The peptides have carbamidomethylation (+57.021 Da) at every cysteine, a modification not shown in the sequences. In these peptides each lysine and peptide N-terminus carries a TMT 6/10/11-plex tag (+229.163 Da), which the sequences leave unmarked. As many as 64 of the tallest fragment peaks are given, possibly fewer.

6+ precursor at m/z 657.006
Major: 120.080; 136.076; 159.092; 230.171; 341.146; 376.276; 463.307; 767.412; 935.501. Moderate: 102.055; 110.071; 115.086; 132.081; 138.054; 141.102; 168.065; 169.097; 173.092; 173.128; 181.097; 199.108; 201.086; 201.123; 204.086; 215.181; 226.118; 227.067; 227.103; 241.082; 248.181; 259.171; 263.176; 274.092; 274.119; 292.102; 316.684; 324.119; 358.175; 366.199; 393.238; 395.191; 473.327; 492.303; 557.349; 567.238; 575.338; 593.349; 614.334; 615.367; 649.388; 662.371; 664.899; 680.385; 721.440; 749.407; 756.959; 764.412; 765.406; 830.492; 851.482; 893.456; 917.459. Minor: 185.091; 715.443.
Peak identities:
102.06: immonium E
110.07: immonium H
120.08: immonium F
136.08: immonium Y
141.10: int(PA-CO)
159.09: immonium W
169.10: int(PA)
173.09: int(AE-CO)
173.13: int(VT-CO)
185.09: int(SP)
199.11: int(PE-CO)
201.09: int(AE)
201.12: int(VT)
226.12: int(PQ)
227.10: int(PE)
230.17: intact tag
274.12: int(WS)
316.68: y3-NH3(2+)
341.15: int(PQD)
376.28: y1
393.24: b1
395.19: int(PAPE)
463.31: y2
492.30: b2
567.24: int(PEPQD)
575.34: b3-H2O
593.35: b3
649.39: y3
662.37: b4-H2O
680.39: b4
749.41: b5-H2O
764.41: y4
767.41: b5
893.46: y5
935.50: b7
First choice: YVTSSPAPEPQDPSVYFVHSILTVAEEDWSK 90%
PTMs: only the fixed ones | Theoretical neutral mass: 3935.9875 Da | Matched intensity: 76% | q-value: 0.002 | Measured neutral mass: 3935.992 Da

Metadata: The biological source of the sample is Bos taurus. The sample: material: serum; time: 12-24 h after calving; mixed groups: retained placenta and physiologic puerperium samples plus pooled internal standard. The proteins underwent trypsin digestion. The instrument in this experiment was Q Exactive.